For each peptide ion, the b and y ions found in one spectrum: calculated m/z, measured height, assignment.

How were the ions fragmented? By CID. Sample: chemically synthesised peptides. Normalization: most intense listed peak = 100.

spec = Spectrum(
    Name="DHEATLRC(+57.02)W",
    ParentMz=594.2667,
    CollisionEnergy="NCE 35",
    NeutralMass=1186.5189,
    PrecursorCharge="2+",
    peaks=[(205.097, 3, "y1"), (253.093, 68, "b2"), (365.128, 17, "y2"), (368.184, 1, "y5^2"), (382.136, 42, "b3"), (412.206, 3, "b7^2"), (453.173, 17, "b4"), (492.222, 23, "b8^2"), (521.229, 31, "y3"), (536.753, 55, "y8^2"), (554.221, 11, "b5"), (634.313, 26, "y4"), (667.305, 8, "b6"), (735.361, 55, "y5"), (806.398, 100, "y6"), (823.406, 20, "b7"), (935.440, 99, "y7"), (983.436, 4, "b8")]
)

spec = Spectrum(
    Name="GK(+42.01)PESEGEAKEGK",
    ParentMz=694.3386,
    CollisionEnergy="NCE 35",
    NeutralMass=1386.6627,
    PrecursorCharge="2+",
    peaks=[(228.134, 6, "b2"), (333.177, 2, "y3"), (461.272, 2, "y4"), (467.727, 1, "y9^2"), (532.309, 5, "y5"), (580.775, 100, "y11^2"), (661.352, 2, "y6"), (670.304, 2, "b6"), (718.373, 6, "y7"), (847.416, 3, "y8"), (856.368, 2, "b8"), (927.405, 2, "b9"), (934.448, 7, "y9"), (1055.500, 2, "b10"), (1063.490, 1, "y10"), (1160.543, 52, "y11"), (1184.543, 5, "b11")]
)

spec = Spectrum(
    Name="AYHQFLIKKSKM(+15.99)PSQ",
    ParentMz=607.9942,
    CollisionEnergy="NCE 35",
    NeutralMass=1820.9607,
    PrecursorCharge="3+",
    peaks=[(331.161, 12, "y3"), (372.167, 16, "b3"), (411.213, 16, "y7^2"), (475.260, 12, "y8^2"), (478.197, 8, "y4"), (500.225, 12, "b4"), (531.802, 12, "y9^2"), (565.329, 36, "b9^2"), (588.344, 8, "y10^2"), (647.294, 8, "b5"), (661.879, 24, "y11^2"), (672.893, 12, "b11^2"), (693.324, 44, "y6"), (725.908, 56, "y12^2"), (746.411, 12, "b12^2"), (760.378, 16, "b6"), (794.937, 100, "b13^2"), (821.419, 24, "y7"), (838.453, 48, "b14^2"), (873.462, 24, "b7"), (1001.557, 8, "b8")]
)

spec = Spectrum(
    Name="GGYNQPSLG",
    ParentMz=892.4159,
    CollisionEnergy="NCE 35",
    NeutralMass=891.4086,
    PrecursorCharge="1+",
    peaks=[(278.114, 3, "b3"), (373.208, 37, "y4"), (392.156, 4, "b4"), (501.267, 6, "y5"), (520.215, 43, "b5"), (615.310, 5, "y6"), (617.268, 4, "b6"), (704.300, 9, "b7"), (778.373, 2, "y7"), (817.384, 100, "b8")]
)

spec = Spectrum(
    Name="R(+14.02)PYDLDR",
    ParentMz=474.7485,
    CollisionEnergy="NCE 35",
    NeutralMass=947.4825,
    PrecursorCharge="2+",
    peaks=[(175.119, 32, "y1"), (268.177, 17, "b2"), (290.146, 8, "y2"), (330.179, 1, "b5^2"), (341.164, 2, "y5^2"), (387.693, 11, "b6^2"), (389.690, 11, "y6^2"), (403.230, 100, "y3"), (431.240, 5, "b3"), (518.257, 3, "y4"), (546.267, 72, "b4"), (659.351, 8, "b5"), (681.320, 16, "y5"), (774.378, 55, "b6"), (778.373, 11, "y6")]
)

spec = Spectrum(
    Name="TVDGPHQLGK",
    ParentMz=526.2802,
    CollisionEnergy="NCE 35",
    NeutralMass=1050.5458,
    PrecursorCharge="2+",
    peaks=[(201.123, 18, "b2"), (204.134, 8, "y2"), (291.672, 4, "y5^2"), (316.150, 18, "b3"), (317.218, 9, "y3"), (340.198, 2, "y6^2"), (368.709, 35, "y7^2"), (373.172, 2, "b4"), (426.222, 97, "y8^2"), (445.277, 9, "y4"), (475.756, 9, "y9^2"), (582.336, 3, "y5"), (607.283, 7, "b6"), (679.389, 14, "y6"), (735.342, 7, "b7"), (736.410, 51, "y7"), (848.426, 14, "b8"), (851.437, 100, "y8"), (905.448, 6, "b9")]
)

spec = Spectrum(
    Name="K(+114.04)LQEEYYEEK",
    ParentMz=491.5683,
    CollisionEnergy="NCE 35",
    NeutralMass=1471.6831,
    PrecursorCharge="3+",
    peaks=[(147.113, 1, "y1"), (242.648, 2, "b3^2"), (276.155, 13, "y2"), (284.634, 19, "y4^2"), (307.169, 8, "b4^2"), (356.229, 28, "b2"), (366.166, 55, "y5^2"), (371.690, 67, "b5^2"), (405.198, 24, "y3"), (430.687, 17, "y6^2"), (453.222, 59, "b6^2"), (484.288, 11, "b3"), (534.753, 12, "b7^2"), (559.238, 10, "y8^2"), (568.261, 100, "y4"), (599.275, 7, "b8^2"), (613.330, 21, "b4"), (615.780, 2, "y9^2"), (663.796, 8, "b9^2"), (731.325, 91, "y5"), (742.373, 30, "b5"), (860.367, 9, "y6"), (905.436, 7, "b6"), (989.410, 6, "y7")]
)

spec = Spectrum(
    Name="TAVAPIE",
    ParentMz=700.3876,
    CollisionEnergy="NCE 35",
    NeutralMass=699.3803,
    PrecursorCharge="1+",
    peaks=[(261.145, 3, "y2"), (272.160, 2, "b3"), (343.198, 4, "b4"), (358.197, 100, "y3"), (429.234, 29, "y4"), (440.250, 3, "b5"), (528.303, 9, "y5"), (553.334, 22, "b6")]
)